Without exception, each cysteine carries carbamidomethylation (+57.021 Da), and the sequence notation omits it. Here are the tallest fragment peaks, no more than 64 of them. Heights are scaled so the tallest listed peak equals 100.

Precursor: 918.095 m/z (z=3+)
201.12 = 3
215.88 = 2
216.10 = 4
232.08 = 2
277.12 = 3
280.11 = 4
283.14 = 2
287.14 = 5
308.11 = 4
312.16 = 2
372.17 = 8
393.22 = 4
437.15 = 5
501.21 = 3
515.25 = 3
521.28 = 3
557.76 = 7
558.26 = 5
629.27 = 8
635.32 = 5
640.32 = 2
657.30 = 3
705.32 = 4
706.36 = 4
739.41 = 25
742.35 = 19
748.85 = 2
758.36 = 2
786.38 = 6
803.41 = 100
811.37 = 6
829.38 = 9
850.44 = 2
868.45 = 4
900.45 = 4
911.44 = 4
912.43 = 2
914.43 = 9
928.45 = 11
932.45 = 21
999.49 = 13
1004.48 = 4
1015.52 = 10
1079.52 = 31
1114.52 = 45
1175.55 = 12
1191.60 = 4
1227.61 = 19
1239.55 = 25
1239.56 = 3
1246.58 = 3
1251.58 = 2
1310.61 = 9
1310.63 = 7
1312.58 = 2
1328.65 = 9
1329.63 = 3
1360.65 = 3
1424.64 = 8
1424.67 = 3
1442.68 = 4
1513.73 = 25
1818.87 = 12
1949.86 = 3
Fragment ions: y3 at 393.22, y4 at 521.28, y5 at 635.32, y6 at 706.36, y7 at 803.41, y8 at 932.45, y9 at 1079.52, y10 at 1239.55, y12 at 1424.64, b3 at 372.17, b4 at 501.21, b5 at 629.27, b6 at 742.35, b7 at 829.38, b8 at 928.45, b9 at 999.49, b10 at 1114.52, b10^2+ at 557.76, b11 at 1227.61, b12 at 1328.65, b14 at 1513.73, b17 at 1949.86, y7-64 at 739.41, y7-17 at 786.38, y8-18 at 914.43, y9-64 at 1015.52, y10-64 at 1175.55, b7-18 at 811.37, b12-18 at 1310.63, b13-18 at 1424.67, b14-17^2+ at 748.85, parent-17^3+ at 912.43, internal LS at 201.12, internal TN at 216.10, internal AC at 232.08, internal FE at 277.12, internal CF-28 at 280.11, internal PAN at 283.14, internal TNA at 287.14, internal CF at 308.11, internal CFE at 437.15, internal PANQM[+15.9949]V at 657.30
Candidate: AYHEQLSVADITNACFEPANQM[+15.9949]VK (secure)
Modified residues: oxidation on M22 | Elemental formula: C118H182N32O40S2 | Source protein: Tubulin alpha chain (tuba8l4, Q7ZVI6) | Taxon: Danio rerio | Precursor neutral mass: 2751.263 Da

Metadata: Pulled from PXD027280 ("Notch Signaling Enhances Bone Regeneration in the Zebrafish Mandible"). The origin of the sample is Danio rerio. Experimental condition: material: regenerating mandible tissue. Cleavage enzyme: trypsin. Which instrument? Q Exactive HF. Fragments with a clear isotope pattern were recalculated as singly charged ions.